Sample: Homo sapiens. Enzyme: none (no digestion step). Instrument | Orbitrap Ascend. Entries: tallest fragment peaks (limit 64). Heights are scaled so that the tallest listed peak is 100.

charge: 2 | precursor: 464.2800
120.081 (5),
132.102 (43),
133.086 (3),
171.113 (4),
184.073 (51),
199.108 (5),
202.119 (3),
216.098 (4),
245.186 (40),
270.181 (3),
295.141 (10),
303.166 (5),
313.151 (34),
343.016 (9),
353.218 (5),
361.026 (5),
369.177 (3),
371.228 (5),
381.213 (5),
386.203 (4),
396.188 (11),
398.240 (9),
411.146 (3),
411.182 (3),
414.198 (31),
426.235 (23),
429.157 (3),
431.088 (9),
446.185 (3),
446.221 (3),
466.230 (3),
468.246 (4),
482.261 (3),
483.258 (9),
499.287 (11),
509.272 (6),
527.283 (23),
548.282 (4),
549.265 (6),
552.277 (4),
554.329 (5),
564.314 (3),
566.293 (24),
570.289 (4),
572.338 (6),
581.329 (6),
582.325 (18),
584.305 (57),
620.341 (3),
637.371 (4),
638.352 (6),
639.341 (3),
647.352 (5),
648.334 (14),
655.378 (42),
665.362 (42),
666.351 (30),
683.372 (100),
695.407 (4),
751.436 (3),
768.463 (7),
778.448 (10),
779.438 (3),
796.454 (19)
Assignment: TPSQIGVIL
Match probability: 0.99
PTMs: none
Molecular formula: C42H74N10O13
Calculated mass: 926.5437 Da
Bonds covered: 6 of 8
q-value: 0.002
Organism: Homo sapiens
Order not fixed by the main ion series: T1-P2, S3-Q4
Fragment matches:
683.372,b7+
584.305,b6+
132.102,y1+
665.362,b7-H2O+
655.378,a7+
245.186,y2+
313.151,int(PSQ)
414.198,b4+
666.351,b7-NH3+
566.293,b6-H2O+
527.283,b5+
426.235,int(PSQI)
796.454,b8+
582.325,int(PSQIGV)
396.188,b4-H2O+
499.287,a5+
295.141,int(PSQ-H2O)
778.448,b8-H2O+
398.240,int(QIGV)
483.258,int(PSQIG)
768.463,a8+
509.272,b5-H2O+
199.108,b2+
171.113,a2+
386.203,a4+
216.098,int(SQ)
270.181,int(IGV)